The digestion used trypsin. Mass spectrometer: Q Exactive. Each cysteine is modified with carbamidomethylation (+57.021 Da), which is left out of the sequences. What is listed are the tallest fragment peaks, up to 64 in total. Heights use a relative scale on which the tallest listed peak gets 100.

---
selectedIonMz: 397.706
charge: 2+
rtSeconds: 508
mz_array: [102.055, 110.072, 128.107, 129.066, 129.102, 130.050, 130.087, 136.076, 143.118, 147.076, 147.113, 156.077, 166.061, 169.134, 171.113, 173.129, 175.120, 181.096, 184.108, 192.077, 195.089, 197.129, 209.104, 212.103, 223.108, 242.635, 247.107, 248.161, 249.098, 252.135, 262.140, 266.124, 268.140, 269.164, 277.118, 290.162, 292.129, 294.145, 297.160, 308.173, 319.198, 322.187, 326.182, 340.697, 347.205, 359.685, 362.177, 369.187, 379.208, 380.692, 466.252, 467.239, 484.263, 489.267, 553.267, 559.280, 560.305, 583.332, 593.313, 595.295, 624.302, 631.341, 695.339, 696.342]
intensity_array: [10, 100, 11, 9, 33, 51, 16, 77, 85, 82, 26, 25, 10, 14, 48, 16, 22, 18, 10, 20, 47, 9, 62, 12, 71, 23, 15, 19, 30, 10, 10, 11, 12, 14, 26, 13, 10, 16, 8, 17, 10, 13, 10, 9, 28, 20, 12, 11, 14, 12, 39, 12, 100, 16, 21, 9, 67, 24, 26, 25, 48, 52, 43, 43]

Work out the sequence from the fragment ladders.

The precursor at m/z 397.706, charge 2+, has a neutral mass of 793.397 Da.

y fragments, read from the C-terminus, starting with one water and one proton (19.018):
y1 147.113: +128.095 = K
y2 248.161: +101.048 = T
y3 319.198: +71.037 = A
y5 553.267: +234.069 = a mass that would fit M(+15.99) + S
y6 624.302: +71.035 = A
y7 695.339: +71.037 = A
Delta (MH+ - last y): 99.07 = V

So far the sequence reads VAA[234.069 Da]ATK, with masses in place of the unread parts.

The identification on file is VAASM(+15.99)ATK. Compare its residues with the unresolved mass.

SM(+15.99) weighs 234.067, for the gap of 234.069.
The peptide's calculated mass is 793.400 Da.

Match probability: 99%
What each peak is: y1-H2O (129.10); y1-NH3 (130.09); a2 (143.12); y1 (147.11); b2 (171.11); y2 (248.16); y3 (319.20); y5-CH4SO (489.27); y5 (553.27); y6-CH4SO (560.31); y6 (624.30); y7-CH4SO (631.34); y7 (695.34)